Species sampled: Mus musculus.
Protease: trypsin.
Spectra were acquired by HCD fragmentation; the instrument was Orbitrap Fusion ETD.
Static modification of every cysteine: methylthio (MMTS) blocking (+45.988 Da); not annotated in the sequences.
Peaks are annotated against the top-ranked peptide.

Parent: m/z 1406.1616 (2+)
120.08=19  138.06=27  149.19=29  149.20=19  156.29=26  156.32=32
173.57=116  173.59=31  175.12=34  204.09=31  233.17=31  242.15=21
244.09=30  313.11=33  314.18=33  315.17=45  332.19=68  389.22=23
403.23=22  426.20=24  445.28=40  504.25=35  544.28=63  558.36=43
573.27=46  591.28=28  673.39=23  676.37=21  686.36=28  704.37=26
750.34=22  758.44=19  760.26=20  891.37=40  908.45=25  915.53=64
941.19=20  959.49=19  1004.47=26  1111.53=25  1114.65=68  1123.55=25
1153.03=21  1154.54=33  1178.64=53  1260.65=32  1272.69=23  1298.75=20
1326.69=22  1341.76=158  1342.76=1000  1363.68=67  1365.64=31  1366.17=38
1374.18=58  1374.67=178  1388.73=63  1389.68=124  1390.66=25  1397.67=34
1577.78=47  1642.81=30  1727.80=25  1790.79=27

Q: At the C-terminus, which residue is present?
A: K = lysine.

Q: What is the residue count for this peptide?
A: Number of residues: 24.

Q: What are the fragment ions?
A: [(332.19, "y3 +QGK"), (445.28, "y4 +I"), (558.36, "y5 +L"), (673.39, "y6 +D"), (915.53, "y8 +NK"), (1260.65, "y11 +TED"), (1790.79, "y15"), (1154.54, "y20²⁺"), (389.22, "b3 +FIQ"), (504.25, "b4 +D"), (591.28, "b5 +S"), (704.37, "b6 +I"), (908.45, "b8 +FG"), (314.18, "y3-H2O"), (315.17, "y3-NH3"), (1389.68, "y12-H2O"), (1390.66, "y12-NH3"), (573.27, "b5-H2O"), (686.36, "b6-H2O"), (233.17, "a2"), (676.37, "a6"), (1397.67, "precursor-NH3²⁺"), (120.08, "immonium F")]

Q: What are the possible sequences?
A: FIQDSIFGLCPHM(ox)TEDNKDLIQGK [99%]